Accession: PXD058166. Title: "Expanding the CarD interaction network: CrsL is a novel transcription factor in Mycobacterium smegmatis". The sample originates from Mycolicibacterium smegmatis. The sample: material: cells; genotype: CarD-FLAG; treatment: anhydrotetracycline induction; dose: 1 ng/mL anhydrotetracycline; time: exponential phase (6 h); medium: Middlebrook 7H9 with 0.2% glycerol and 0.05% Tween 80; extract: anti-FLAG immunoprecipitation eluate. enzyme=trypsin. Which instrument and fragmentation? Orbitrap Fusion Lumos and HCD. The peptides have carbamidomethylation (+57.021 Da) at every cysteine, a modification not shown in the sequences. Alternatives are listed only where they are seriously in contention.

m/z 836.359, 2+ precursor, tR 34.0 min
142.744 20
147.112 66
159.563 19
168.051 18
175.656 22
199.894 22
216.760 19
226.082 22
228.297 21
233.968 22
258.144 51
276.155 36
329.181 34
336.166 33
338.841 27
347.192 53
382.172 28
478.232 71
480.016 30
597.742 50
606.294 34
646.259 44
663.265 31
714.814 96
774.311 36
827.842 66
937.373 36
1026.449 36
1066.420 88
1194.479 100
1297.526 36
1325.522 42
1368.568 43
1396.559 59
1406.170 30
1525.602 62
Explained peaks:
m/z 147.112: y(1)
m/z 226.082: b(2)-H2O
m/z 258.144: y(2)-H2O
m/z 276.155: y(2)
m/z 329.181: y(3)-H2O
m/z 347.192: y(3)
m/z 478.232: y(4)
m/z 597.742: b(9)++
m/z 606.294: y(5)
m/z 646.259: b(5)
m/z 663.265: b(10)++
m/z 714.814: y(11)++
m/z 774.311: b(6)
m/z 827.842: precursor-NH3++
m/z 937.373: b(7)
m/z 1026.449: y(8)
m/z 1066.420: b(8)
m/z 1194.479: b(9)
m/z 1297.526: a(10)
m/z 1325.522: b(10)
m/z 1368.568: a(11)
m/z 1396.559: b(11)
m/z 1525.602: b(12)
Top candidate: NEMRDQYEQMAEK, 99%
Elemental formula: C67H106N20O26S2; Calculated monoisotopic mass: 1670.7029 Da; Bond coverage: 9 of 12; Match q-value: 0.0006; Protein: Keratin, type I cytoskeletal 16 (KRT16, P08779); Position in protein: 287-299; Peptide ends: one end was not made by the enzyme